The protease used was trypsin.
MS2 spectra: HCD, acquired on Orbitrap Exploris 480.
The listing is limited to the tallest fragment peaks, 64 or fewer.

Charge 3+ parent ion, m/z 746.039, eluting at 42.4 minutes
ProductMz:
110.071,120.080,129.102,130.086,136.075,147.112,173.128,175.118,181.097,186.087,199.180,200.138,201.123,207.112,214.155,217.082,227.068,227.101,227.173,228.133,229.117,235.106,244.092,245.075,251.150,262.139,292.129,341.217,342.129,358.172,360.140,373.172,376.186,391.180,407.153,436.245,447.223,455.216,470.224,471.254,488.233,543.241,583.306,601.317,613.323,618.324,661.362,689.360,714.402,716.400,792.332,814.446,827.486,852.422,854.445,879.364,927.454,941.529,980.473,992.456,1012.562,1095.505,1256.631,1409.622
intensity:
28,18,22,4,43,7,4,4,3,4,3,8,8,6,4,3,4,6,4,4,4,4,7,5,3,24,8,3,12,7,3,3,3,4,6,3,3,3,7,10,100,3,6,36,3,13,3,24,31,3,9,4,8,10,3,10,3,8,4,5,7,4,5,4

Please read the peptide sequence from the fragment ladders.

The precursor appears at m/z 746.039 with charge 3+; its neutral mass is 2235.095 Da.

y series (read from the C-terminus; start 19.018, water plus a proton):
y1 147.112: +128.094 = K
y2 262.139: +115.027 = D
y3 391.180: +129.041 = E
y4 488.233: +97.053 = P
y5 601.317: +113.084 = L/I
y6 714.402: +113.085 = L/I
y7 827.486: +113.084 = L/I
y8 941.529: +114.043 = N
y9 1012.562: +71.033 = A
y11 1256.631: +244.069 = tentatively D + E, or M(+15.99) + P, order unknown
What remains between the final y ion and the whole peptide (MH+)? 979.47 = an open gap

b series, reading in from the N-terminus, initial value a proton (1.007):
b 358.172: +357.165 = an open gap
b 471.254: +113.082 = L/I
b 618.324: +147.070 = F
b 689.360: +71.036 = A
b 852.422: +163.062 = Y
b 980.473: +128.051 = Q
b 1095.505: +115.032 = D
b 1409.622: +314.117 = an open gap

Joining the ladders at b 1095.505 and y 1012.562: 129.04 = E

These steps get as far as [357.165]LFAYQDEANLLLPEDK, leaving the gaps open. L = Leu or Ile.

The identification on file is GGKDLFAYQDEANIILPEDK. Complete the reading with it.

The gap of 357.165 is GGKD, calculated 357.165.
The peptide's calculated mass is 2235.106 Da.

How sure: confident
Fragment assignments: {"488.233": "y4", "136.075": "immonium Y", "601.317": "y5", "714.402": "y6", "689.360": "b7", "262.139": "y2", "129.102": "y1-H2O", "120.080": "immonium F", "618.324": "b6", "342.129": "internal PED", "852.422": "b8", "471.254": "b5", "827.486": "y7", "292.129": "internal YQ", "201.123": "internal DL-CO", "200.138": "internal NI-CO", "941.529": "y8", "147.112": "y1", "358.172": "b4", "244.092": "internal QD", "470.224": "y4-H2O", "1012.562": "y9", "227.101": "internal PE", "583.306": "y5-H2O", "207.112": "internal AY-CO", "407.153": "internal YQD", "245.075": "internal DE", "1256.631": "y11", "980.473": "b9", "229.117": "internal DL", "186.087": "internal AN", "228.133": "internal NI", "235.106": "internal AY", "391.180": "y3", "227.173": "internal II", "1409.622": "b13", "227.068": "internal DE-H2O", "130.086": "y1-NH3", "1095.505": "b10", "199.180": "internal II-CO", "447.223": "internal DLFA", "373.172": "y3-H2O", "661.362": "a7", "376.186": "internal DLF", "341.217": "internal NII", "217.082": "internal DE-CO"}